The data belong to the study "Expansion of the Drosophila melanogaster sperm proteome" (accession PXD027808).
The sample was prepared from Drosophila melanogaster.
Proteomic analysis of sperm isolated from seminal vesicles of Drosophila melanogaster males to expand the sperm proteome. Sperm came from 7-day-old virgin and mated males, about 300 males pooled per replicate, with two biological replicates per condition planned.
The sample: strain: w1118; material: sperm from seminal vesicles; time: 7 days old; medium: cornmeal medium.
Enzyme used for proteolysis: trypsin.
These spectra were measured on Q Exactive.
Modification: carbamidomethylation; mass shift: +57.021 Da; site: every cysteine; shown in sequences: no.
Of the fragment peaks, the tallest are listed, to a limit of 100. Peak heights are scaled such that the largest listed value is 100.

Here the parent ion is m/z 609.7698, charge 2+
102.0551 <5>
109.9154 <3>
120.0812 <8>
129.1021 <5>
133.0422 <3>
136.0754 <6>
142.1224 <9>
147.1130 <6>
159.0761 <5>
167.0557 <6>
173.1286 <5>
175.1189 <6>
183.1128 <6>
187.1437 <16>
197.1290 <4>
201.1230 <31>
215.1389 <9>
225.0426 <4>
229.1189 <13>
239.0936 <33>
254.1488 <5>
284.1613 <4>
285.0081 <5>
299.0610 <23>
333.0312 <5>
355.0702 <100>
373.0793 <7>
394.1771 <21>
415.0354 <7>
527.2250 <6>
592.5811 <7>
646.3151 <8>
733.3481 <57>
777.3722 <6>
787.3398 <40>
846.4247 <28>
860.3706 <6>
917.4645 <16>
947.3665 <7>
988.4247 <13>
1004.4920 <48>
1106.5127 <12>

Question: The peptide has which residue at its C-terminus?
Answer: Residue: lysine (K).

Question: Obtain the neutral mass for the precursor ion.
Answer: 1217.525 Da. Working: subtract the proton mass 1.00728 from the m/z, then multiply by 2.

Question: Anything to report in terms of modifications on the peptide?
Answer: None.

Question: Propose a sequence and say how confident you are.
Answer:
  ISACPYCGYK [firm]

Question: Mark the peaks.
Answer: y6 = 787.3398, b2 = 201.1230, y6^2 = 394.1771, y7 = 947.3665, b2-H2O = 183.1128, y1 = 147.1130, y4 = 527.2250, immonium Y = 136.0754, y1-H2O = 129.1021, b3-H2O = 254.1488, a2 = 173.1286, immonium C(cam) = 133.0422
Probable second peptide in the scan: LTSALSDEQVR (2+), giving y1 = 175.1189, b2 = 215.1389, y5 = 646.3151, y6 = 733.3481, y7 = 846.4247, y8 = 917.4645, y9 = 1004.4920